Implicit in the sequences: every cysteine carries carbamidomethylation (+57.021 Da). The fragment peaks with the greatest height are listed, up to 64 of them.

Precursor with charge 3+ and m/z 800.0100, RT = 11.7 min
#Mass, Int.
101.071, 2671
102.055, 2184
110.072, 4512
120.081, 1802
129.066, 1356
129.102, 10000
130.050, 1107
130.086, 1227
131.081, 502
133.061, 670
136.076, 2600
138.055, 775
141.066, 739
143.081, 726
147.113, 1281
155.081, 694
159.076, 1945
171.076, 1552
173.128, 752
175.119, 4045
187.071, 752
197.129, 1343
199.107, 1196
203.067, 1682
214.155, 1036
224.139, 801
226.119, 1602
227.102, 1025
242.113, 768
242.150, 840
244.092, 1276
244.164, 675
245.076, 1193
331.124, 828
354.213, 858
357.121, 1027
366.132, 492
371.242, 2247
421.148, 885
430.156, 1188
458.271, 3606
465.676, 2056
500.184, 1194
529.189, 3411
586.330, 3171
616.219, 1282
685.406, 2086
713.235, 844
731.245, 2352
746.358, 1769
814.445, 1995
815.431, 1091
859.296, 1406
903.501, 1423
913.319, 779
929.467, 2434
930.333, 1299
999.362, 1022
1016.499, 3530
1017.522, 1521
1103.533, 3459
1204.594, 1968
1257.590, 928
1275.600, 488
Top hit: [Acetyl]-M[Oxidation]GSDGESDQASATSSDEVQSPVR (confidence 0.90)
Calculated monoisotopic mass: 2396.9874 Da | Share of listed intensity explained: 31% | Taxon: Homo sapiens | Neutral mass: 2397.008 Da
Annotated peaks: 175.12 = y1; 371.24 = y3; 458.27 = y4; 586.33 = y5; 685.41 = y6; 814.45 = y7; 929.47 = y8; 1016.50 = y9; 1103.53 = y10; 354.21 = y3-NH3; 331.12 = int(SDQ); 101.07 = imm(Q); 102.06 = imm(E)

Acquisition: This sample is of Homo sapiens origin. The sample: strain: ZR-75-1; material: cultured breast cancer cells; health: breast carcinoma cell line; method: label-free LC-MS/MS, Q Exactive. The protein sample was treated with trypsin for digestion. Fragmentation method: HCD.